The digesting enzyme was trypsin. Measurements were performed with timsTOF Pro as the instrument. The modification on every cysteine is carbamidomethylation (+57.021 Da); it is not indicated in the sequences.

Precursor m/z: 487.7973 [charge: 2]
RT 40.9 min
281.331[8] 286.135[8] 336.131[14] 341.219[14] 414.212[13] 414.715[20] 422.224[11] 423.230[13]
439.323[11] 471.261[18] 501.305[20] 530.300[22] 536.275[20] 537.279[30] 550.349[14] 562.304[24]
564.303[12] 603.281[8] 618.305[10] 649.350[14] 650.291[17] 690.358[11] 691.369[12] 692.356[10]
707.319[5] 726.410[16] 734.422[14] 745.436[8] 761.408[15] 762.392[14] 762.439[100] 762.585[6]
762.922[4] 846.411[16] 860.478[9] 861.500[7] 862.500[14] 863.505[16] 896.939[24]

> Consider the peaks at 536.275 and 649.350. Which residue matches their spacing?
It works out to 113.075, which fits leucine or isoleucine (L/I) (residue mass 113.084).

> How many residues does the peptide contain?
Number of residues: 9.

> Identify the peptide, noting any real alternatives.
LVLLNSTSK (0.99)

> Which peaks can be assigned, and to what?
422.224 -> y4, 536.275 -> y5, 649.350 -> y6, 762.439 -> y7, 861.500 -> y8, 439.323 -> b4, 341.219 -> int. LLN